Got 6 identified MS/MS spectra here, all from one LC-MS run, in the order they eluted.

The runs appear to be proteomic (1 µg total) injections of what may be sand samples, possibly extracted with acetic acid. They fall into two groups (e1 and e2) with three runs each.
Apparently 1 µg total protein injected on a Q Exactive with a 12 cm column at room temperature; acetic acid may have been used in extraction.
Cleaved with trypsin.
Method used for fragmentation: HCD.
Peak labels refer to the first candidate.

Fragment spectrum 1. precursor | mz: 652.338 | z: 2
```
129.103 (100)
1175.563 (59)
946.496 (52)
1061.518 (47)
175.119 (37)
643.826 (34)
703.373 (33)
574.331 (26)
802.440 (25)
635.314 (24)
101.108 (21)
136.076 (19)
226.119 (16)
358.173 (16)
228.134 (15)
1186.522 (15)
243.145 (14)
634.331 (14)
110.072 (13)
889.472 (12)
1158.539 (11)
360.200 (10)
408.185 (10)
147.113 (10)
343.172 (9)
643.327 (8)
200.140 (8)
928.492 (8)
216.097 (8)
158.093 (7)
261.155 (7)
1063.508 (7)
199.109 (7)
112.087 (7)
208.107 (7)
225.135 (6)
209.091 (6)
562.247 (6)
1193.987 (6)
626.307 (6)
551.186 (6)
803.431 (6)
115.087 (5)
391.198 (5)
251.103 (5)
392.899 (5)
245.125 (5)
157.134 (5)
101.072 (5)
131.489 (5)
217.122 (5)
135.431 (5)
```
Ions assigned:
175.12: y1 +R
360.20: y3 +NA
574.33: y5 +TI
703.37: y6 +E
802.44: y7 +V
889.47: y8 +S
946.50: y9 +G
1061.52: y10 +D
1175.56: y11 +N
243.15: b2 +KN
358.17: b3 +D
158.09: y1-NH3
343.17: y3-NH3
928.49: y9-H2O
1158.54: y11-NH3
225.14: b2-H2O
226.12: b2-NH3
101.11: a1
643.33: prec-H2O(2+)
643.83: prec-NH3(2+)
200.14: internal-IN-CO
228.13: internal-IN
112.09: imm(R-NH3)
Interpretation: KNDGSVETINAR (almost certain)
PTMs: none
Share of listed intensity explained: 60%
Backbone bonds with an ion: 9 of 11
Precursor neutral mass: 1302.661 Da
Order not fixed by the main ion series: T8-I9, N10-A11

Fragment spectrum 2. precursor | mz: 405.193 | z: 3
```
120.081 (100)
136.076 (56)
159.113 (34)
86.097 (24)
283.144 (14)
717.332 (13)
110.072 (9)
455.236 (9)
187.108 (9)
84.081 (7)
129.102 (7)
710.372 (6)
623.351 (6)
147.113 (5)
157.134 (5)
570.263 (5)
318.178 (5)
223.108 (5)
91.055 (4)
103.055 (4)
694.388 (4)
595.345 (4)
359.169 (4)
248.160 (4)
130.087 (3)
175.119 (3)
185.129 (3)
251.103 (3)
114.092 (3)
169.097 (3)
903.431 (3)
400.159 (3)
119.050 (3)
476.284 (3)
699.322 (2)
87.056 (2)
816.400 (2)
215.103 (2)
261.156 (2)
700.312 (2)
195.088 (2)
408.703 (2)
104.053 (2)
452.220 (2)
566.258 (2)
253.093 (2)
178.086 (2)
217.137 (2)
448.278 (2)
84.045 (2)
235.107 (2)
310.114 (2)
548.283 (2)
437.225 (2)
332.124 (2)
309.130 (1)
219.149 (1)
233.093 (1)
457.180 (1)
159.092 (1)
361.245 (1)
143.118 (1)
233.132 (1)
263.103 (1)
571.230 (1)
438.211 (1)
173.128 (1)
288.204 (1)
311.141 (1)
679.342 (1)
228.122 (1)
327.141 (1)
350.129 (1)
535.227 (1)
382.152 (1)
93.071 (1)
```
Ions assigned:
147.11: y1 +K
261.16: y2 +N
318.18: y3 +G
455.24: y4 +H
228.12: y4(2+)
570.26: y5 +D
717.33: y6 +F
359.17: y6(2+)
816.40: y7 +V
408.70: y7(2+)
903.43: y8 +S
452.22: y8(2+)
311.14: b2 +FY
129.10: y1-H2O
130.09: y1-NH3
437.23: y4-H2O
438.21: y4-NH3
699.32: y6-H2O
700.31: y6-NH3
283.14: a2
159.11: internal-SV-CO
169.10: internal-SV-H2O
187.11: internal-SV
195.09: internal-HG
223.11: internal-YS-CO
233.09: internal-YS-H2O
235.11: internal-FD-CO
251.10: internal-YS
253.09: internal-DH
263.10: internal-FD
309.13: internal-HGN
310.11: internal-DHG
400.16: internal-FDH
457.18: internal-FDHG
84.08: imm(K-NH3)
87.06: imm(N)
110.07: imm(H)
120.08: imm(F)
136.08: imm(Y)
Interpretation: FYSVFDHGNK (almost certain)
PTMs: none
Share of listed intensity explained: 75%
Backbone bonds with an ion: 8 of 9
Precursor neutral mass: 1212.557 Da
Order not fixed by the main ion series: F1-Y2

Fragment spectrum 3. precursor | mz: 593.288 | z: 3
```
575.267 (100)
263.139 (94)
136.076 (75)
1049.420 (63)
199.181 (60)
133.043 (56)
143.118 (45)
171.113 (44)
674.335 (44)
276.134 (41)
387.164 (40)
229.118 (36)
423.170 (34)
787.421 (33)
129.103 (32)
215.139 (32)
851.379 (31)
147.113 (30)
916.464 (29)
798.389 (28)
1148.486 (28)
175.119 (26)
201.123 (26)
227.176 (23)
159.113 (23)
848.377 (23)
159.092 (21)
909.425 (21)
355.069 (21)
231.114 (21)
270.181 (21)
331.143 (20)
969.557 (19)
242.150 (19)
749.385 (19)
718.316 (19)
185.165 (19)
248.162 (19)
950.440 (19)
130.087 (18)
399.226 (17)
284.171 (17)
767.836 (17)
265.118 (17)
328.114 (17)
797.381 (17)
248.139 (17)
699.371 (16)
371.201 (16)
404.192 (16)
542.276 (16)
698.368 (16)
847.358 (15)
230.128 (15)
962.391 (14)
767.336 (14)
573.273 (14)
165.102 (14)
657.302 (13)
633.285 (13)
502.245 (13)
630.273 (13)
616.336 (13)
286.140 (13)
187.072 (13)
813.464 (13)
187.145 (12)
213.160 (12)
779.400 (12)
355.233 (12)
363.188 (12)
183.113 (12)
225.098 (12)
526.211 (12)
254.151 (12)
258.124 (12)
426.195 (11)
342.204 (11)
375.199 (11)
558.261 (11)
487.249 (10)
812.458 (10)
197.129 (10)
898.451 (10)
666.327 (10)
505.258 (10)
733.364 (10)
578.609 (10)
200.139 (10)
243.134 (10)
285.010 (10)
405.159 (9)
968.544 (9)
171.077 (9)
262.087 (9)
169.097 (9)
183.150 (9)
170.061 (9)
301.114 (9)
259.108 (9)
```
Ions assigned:
147.11: y1 +K
284.17: y2 +H
371.20: y3 +S
502.25: y4 +M
718.32: y6 +SE
847.36: y7 +E
962.39: y8 +D
1049.42: y9 +S
1148.49: y10 +V
227.18: b2 +IL
355.23: b3 +Q
129.10: y1-H2O
130.09: y1-NH3
630.27: y11-NH3(2+)
767.34: y13-H2O(2+)
767.84: y13-NH3(2+)
199.18: a2
Interpretation: ILQFQVSDESEMSHK (almost certain)
PTMs: none
Share of listed intensity explained: 19%
Backbone bonds with an ion: 11 of 14
Precursor neutral mass: 1776.842 Da
Order not fixed by the main ion series: F4-Q5, S10-E11

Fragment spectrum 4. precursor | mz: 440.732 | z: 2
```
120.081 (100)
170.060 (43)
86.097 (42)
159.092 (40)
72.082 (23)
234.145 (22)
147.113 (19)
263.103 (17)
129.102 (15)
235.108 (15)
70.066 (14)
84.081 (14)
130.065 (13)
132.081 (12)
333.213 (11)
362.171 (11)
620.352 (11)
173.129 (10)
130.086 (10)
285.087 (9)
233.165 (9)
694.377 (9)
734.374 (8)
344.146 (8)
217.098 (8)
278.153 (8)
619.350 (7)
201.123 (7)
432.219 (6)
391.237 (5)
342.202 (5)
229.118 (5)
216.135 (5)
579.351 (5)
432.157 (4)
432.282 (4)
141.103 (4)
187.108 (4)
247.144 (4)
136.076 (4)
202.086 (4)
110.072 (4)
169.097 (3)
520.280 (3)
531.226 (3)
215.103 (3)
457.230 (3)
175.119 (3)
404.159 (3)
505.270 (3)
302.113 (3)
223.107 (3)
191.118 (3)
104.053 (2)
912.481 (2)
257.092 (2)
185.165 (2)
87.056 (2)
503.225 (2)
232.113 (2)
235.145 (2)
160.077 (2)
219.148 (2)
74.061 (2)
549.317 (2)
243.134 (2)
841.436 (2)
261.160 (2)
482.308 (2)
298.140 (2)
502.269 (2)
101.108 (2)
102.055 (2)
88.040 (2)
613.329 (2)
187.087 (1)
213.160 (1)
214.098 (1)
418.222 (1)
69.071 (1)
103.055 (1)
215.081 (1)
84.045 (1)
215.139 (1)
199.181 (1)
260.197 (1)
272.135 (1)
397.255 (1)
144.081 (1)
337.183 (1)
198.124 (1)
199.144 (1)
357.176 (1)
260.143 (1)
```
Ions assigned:
147.11: y1 +K
234.15: y2 +S
333.21: y3 +V
432.28: y4 +V
579.35: y5 +F
694.38: y6 +D
302.11: b2 +WD
129.10: y1-H2O
130.09: y1-NH3
216.14: y2-H2O
432.22: prec-NH3(2+)
72.08: imm(V)
84.08: imm(K-NH3)
88.04: imm(D)
101.11: imm(K)
120.08: imm(F)
159.09: imm(W)
Interpretation: WDFVVSK (almost certain)
PTMs: none
Share of listed intensity explained: 43%
Backbone bonds with an ion: 6 of 6
Precursor neutral mass: 879.449 Da
Order not fixed by the main ion series: none
Likely interfering peptide: FDVELMK, charge 2, m/z 441.23; its peaks: b2 263.10, y2 278.15, b3 362.17, y3 391.24, y4 520.28, y5 619.35, y6 734.37

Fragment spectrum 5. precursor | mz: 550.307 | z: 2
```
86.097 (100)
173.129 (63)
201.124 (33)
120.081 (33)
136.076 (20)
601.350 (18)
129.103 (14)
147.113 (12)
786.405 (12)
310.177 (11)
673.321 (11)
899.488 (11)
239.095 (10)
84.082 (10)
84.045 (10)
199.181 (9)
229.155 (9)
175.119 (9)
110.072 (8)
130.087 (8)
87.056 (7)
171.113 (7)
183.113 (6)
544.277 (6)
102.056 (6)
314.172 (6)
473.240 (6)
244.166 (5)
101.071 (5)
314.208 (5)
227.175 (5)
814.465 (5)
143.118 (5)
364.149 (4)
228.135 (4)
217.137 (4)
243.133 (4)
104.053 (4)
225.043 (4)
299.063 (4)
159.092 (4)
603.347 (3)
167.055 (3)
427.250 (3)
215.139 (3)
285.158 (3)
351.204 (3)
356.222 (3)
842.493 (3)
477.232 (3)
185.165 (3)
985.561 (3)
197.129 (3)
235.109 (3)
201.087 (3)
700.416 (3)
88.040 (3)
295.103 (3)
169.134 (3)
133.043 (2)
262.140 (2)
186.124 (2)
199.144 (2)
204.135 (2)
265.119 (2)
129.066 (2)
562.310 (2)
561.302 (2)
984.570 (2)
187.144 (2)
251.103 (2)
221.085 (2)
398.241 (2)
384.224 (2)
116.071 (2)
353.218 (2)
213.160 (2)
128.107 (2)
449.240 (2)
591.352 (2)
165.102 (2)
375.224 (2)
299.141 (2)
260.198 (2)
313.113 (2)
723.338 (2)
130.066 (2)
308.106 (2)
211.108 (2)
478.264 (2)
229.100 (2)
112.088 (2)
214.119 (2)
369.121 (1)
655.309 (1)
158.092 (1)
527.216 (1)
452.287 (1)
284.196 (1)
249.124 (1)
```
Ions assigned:
147.11: y1 +K
310.18: y2 +Y
473.24: y3 +Y
544.28: y4 +A
673.32: y5 +E
786.41: y6 +L
899.49: y7 +L
201.12: b2 +SL
314.21: b3 +L
129.10: y1-H2O
130.09: y1-NH3
655.31: y5-H2O
183.11: b2-H2O
173.13: a2
199.18: internal-LL-CO
201.09: internal-EA
215.14: internal-LE-CO
227.18: internal-LL
235.11: internal-AY
243.13: internal-LE
314.17: internal-LEA
356.22: internal-LLE
364.15: internal-EAY
477.23: internal-LEAY
527.22: internal-EAYY
84.05: imm(E-H2O)
84.08: imm(K-NH3)
86.10: imm(L/I)
102.06: imm(E)
136.08: imm(Y)
Interpretation: SLLLEAYYK (almost certain)
PTMs: none
Share of listed intensity explained: 61%
Backbone bonds with an ion: 7 of 8
Precursor neutral mass: 1098.599 Da
Order not fixed by the main ion series: S1-L2
Likely interfering peptide: IGLNVPMVVR, charge 2, m/z 549.33; its peaks: b2 171.11, y1 175.12, b3 284.20, b4 398.24, y5 601.35, y6 700.42, y7 814.47, y9 984.57

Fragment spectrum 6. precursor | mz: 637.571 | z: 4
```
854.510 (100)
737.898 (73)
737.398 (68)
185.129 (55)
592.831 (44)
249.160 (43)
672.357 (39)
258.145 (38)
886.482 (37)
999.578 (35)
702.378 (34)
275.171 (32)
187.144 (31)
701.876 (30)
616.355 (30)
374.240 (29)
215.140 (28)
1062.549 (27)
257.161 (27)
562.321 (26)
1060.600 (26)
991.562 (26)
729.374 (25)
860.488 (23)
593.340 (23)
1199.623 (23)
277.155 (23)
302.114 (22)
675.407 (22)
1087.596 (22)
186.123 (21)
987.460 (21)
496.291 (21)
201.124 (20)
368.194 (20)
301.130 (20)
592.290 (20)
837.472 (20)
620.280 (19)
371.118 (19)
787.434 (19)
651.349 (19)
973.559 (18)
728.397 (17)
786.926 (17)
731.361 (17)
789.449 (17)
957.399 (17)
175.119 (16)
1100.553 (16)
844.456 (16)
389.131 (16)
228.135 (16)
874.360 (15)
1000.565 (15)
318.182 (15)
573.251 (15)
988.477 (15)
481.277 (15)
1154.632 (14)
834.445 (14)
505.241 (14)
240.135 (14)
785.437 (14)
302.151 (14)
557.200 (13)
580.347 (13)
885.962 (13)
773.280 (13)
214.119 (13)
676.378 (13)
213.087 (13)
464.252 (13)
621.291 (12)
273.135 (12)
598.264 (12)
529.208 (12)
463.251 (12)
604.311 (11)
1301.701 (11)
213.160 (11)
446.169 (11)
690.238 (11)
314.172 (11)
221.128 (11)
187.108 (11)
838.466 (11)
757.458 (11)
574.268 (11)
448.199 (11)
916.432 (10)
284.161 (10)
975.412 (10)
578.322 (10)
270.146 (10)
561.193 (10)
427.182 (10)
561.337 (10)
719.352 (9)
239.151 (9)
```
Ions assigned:
275.17: y2 +QK
374.24: y3 +V
757.46: y7
854.51: y8 +P
991.56: y9 +H
496.29: y9(2+)
1154.63: y10 +Y
1301.70: y11 +F
651.35: y11(2+)
701.88: y12(2+) +T
737.40: y13(2+) +A
786.93: y14(2+) +V
185.13: b2 +AI
314.17: b3 +E
573.25: b6 +GSD
874.36: b8 +WD
975.41: b9 +T
257.16: y2-H2O
258.15: y2-NH3
837.47: y8-NH3
728.40: y13-H2O(2+)
885.96: y16-H2O(2+)
957.40: b9-H2O
368.19: internal-PNGV
389.13: internal-EGSD
446.17: internal-GSDW
448.20: internal-FYH
481.28: internal-PNGVI
580.35: internal-PNGVIV
702.38: y12(2+)+i
737.90: y13(2+)+i
787.43: y14(2+)+i
Interpretation: AIEGSDWDTVATFYHPNGVIVQK (almost certain)
PTMs: none
Share of listed intensity explained: 40%
Backbone bonds with an ion: 14 of 22
Precursor neutral mass: 2546.255 Da
Order not fixed by the main ion series: A1-I2, G4-D6, W7-D8, N17-I20, Q22-K23